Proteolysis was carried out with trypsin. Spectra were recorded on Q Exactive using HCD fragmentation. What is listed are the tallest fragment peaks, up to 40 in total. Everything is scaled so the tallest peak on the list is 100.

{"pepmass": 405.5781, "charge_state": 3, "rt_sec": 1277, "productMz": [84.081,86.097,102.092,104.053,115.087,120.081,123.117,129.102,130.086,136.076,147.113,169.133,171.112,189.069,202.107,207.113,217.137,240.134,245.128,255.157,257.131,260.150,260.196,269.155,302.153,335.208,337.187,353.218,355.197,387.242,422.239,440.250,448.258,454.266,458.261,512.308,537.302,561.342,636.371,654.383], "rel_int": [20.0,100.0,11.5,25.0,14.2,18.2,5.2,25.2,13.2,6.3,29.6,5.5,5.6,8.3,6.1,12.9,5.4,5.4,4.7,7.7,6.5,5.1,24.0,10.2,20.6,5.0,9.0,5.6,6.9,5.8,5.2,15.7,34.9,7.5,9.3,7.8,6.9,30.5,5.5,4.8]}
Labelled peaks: 147.113 is y1 +K, 260.196 is y2 +I, 448.258 is y4 +GM, 561.342 is y5 +L, 458.261 is b4, 654.383 is b6 +PV, 129.102 is y1-H2O, 130.086 is y1-NH3, 240.134 is b2-H2O, 353.218 is b3-H2O, 440.250 is b4-H2O, 537.302 is b5-H2O, 269.155 is b5-H2O++, 636.371 is b6-H2O, 171.112 is int. LG, 189.069 is int. GM, 302.153 is int. LGM, 84.081 is imm(K-NH3), 86.097 is imm(L/I), 104.053 is imm(M)
Likeliest peptide: EKLSPVLGMIK
Reliability: 0.99
Modified residues: none | Elemental formula: C55H99N13O15S | Calculated monoisotopic mass: 1213.7104 Da | Precursor mass error: +1.7 ppm | Matched intensity: 72% | Precursor neutral mass: 1213.712 Da